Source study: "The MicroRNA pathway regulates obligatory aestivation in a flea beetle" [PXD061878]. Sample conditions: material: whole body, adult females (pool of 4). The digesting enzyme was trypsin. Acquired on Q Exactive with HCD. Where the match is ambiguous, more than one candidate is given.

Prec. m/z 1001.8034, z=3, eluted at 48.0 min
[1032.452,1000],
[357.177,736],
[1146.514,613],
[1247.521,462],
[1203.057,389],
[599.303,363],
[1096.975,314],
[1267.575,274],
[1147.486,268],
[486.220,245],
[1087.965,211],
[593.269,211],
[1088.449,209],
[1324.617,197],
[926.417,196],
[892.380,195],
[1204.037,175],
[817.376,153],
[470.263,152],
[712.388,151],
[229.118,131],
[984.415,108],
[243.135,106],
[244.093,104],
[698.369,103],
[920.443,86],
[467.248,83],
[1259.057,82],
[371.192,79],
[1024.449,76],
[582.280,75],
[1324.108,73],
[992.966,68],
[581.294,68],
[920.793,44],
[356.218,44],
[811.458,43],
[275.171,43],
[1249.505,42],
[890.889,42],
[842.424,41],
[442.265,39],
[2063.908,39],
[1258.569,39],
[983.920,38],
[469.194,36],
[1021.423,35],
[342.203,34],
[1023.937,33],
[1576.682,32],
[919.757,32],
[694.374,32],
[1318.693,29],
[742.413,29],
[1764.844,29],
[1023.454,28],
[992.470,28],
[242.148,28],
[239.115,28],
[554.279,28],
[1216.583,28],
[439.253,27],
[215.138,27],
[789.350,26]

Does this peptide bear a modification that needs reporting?
Yes, namely carbamidomethylation on C24.

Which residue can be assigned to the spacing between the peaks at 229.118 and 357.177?
The observed gap, 128.059, agrees with the residue mass of glutamine (Q), 128.059.

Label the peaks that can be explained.
275.171 (y3), 593.269 (y6), 892.380 (y9), 1021.423 (y10), 1247.521 (y12), 1576.682 (y15), 890.889 (y17++), 926.417 (y18++), 983.920 (y19++), 2063.908 (y20), 1032.452 (y20++), 1096.975 (y21++), 1146.514 (y22++), 1203.057 (y23++), 1267.575 (y24++), 1324.108 (y25++), 229.118 (b2), 357.177 (b3), 470.263 (b4), 599.303 (b5), 712.388 (b6), 811.458 (b7), 1023.454 (y20-H2O++), 1023.937 (y20-NH3++), 1087.965 (y21-H2O++), 1088.449 (y21-NH3++), 1258.569 (y24-H2O++), 1259.057 (y24-NH3++), 581.294 (b5-H2O), 582.280 (b5-NH3), 694.374 (b6-H2O), 442.265 (a4), 215.138 (internal-LE-CO), 242.148 (internal-QL), 243.135 (internal-LE), 244.093 (internal-DQ), 342.203 (internal-EIV), 356.218 (internal-LEI), 371.192 (internal-QLE), 439.253 (internal-IVEP), 486.220 (internal-DQLE), 1324.617 (y25++ iso1)

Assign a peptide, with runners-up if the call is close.
IDQLEIVEPDAGFSNKPEEPSDSC[Carbamidomethyl]AGAK
Chance of being right: 0.99

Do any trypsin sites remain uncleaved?
No, none.

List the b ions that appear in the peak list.
b2, b3, b4, b5, b6 and b7.

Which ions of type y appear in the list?
y3, y6, y9, y10, y12, y15, y17, y18, y19, y20, y21, y22, y23, y24 and y25.

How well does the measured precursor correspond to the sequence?
Theory gives m/z 1001.8011; the error is then +2.3 ppm.